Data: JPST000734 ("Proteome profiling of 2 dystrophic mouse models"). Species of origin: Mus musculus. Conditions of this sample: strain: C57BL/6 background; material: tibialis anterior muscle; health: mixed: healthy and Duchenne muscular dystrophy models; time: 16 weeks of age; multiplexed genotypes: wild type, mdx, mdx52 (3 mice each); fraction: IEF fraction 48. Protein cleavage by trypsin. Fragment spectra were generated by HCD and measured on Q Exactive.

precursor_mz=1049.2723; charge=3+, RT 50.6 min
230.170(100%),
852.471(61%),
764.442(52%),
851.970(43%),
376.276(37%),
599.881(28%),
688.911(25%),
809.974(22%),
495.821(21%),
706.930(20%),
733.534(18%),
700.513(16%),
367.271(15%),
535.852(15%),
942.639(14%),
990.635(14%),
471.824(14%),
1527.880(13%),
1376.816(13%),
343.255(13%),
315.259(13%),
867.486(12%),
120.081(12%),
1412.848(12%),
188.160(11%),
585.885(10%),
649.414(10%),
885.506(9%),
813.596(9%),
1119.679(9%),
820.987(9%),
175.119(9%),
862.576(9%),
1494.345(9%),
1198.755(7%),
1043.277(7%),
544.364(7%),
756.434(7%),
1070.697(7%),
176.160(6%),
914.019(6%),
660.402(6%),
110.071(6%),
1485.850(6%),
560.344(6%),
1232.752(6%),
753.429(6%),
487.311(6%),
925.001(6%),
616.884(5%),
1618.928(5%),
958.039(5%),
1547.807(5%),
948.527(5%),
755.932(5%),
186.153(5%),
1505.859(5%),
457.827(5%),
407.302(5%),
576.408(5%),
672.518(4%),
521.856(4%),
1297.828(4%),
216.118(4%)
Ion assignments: y1 (376.28) | y2 (733.53) | y2++ (367.27) | y3 (862.58) | y4 (990.64) | y4++ (495.82) | y5 (1119.68) | y5++ (560.34) | y6 (1232.75) | y6++ (616.88) | y7++ (660.40) | y8 (1376.82) | y8++ (688.91) | y9 (1505.86) | y9++ (753.43) | y10 (1618.93) | y10++ (809.97) | y11++ (867.49) | y12++ (925.00) | b1 (343.26) | b2 (700.51) | b3 (813.60) | b3++ (407.30) | b4 (942.64) | b4++ (471.82) | b5 (1070.70) | b5++ (535.85) | b6 (1198.76) | b6++ (599.88) | b7 (1297.83) | b7++ (649.41) | b8 (1412.85) | b8++ (706.93) | b9 (1527.88) | b9++ (764.44) | b10++ (820.99) | b11++ (885.51) | b12++ (914.02) | y4-NH3++ (487.31) | b9-NH3++ (755.93) | b13-H2O++ (948.53) | a1 (315.26) | a2 (672.52) | precursor-H2O+++ (1043.28) | intact tag (230.17) | b9-NH3++ iso1 (756.43)
Peptide: [TMT6plex]-IK[TMT6plex]LEQQVDDLEGSLEQEK[TMT6plex]K[TMT6plex] (90%)
Calculated mass: 3144.8053 Da
Cleavages seen: 18 of 18
Neutral mass: 3144.795 Da